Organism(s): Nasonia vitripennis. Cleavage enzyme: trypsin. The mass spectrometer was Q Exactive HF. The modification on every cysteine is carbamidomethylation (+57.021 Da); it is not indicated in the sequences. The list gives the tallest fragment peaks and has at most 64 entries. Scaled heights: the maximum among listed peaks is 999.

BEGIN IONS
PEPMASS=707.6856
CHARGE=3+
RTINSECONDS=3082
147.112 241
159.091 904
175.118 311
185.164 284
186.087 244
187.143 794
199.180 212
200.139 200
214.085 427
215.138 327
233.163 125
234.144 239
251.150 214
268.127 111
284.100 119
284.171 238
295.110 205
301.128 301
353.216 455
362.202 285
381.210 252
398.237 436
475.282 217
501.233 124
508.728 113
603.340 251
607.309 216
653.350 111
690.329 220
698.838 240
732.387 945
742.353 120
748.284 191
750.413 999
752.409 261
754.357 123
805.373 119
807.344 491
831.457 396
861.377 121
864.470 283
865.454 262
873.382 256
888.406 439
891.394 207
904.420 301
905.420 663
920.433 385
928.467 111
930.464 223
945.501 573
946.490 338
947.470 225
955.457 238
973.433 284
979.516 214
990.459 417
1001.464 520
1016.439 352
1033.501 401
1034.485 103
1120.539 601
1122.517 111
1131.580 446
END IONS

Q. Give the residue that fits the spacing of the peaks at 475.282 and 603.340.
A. Difference 128.058, in line with glutamine (Q) (residue mass 128.059).

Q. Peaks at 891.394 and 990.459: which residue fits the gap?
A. Observed 99.065, residue mass 99.068, matched to valine (V).

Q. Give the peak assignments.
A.
y1: 147.112
y2: 234.144
y3: 362.202
y4: 475.282
y5: 603.340
y6: 732.387
y7: 831.457
y8: 945.501
y9: 1131.580
b2: 186.087
b6: 690.329
b8: 891.394
b9: 990.459
y8-17: 928.467
y10-17^2+: 607.309
b8-18: 873.382
b9-17: 973.433
imm. W: 159.091

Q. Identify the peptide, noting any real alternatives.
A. ANFKNDNSVWNVEQIQSK
Assignment confidence: 99%